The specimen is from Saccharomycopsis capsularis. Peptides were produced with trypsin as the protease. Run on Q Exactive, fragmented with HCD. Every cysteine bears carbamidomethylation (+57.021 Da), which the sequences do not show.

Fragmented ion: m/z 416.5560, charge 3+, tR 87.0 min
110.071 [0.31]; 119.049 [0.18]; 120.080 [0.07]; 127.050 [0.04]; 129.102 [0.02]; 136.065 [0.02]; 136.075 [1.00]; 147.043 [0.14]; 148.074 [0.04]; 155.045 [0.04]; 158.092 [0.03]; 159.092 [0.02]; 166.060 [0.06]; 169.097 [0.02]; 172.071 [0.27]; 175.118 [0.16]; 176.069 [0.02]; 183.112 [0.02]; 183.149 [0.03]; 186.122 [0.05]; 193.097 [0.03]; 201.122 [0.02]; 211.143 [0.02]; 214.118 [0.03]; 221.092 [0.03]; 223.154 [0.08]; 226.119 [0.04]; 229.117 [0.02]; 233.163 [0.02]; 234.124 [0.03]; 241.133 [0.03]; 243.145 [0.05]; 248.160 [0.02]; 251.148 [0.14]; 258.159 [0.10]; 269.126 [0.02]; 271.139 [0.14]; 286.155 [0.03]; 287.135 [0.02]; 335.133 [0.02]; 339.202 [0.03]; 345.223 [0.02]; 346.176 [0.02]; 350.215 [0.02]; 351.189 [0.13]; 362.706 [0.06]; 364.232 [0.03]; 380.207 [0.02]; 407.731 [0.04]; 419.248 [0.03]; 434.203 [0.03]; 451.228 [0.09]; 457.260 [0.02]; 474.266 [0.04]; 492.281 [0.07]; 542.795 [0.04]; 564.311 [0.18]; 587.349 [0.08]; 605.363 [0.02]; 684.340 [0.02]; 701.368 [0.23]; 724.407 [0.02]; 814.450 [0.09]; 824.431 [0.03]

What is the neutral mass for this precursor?
1246.646 Da, calculated as (m/z − 1.00728) × 3.

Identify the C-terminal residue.
Arginine, i.e. R.

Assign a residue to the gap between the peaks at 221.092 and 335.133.
Gap 114.041: asparagine (N), residue mass 114.043.

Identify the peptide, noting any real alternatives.
YGNVIHLFER
Match probability: 0.99
Other candidates: -

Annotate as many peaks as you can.
mz,ion
136.075,imm(Y)
110.071,imm(H)
172.071,internal GN
701.368,y5
564.311,y4
175.118,y1
251.148,internal IH
271.139,internal GNV
351.189,y5^2
814.450,y6
451.228,y3
223.154,internal IH-CO
120.080,imm(F)
186.122,internal NV-CO
542.795,y9^2
226.119,y3^2
407.731,y6^2
221.092,b2
214.118,internal NV
364.232,internal IHL
193.097,a2
158.092,y1-NH3
434.203,b4
684.340,b6
335.133,b3
350.215,internal VIH
457.260,y7^2
287.135,y2-NH3

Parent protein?
Pyruvate carboxylase (DASC09_051060, A0AAV5QSU1, Saccharomycopsis crataegensis), residues 240 to 249.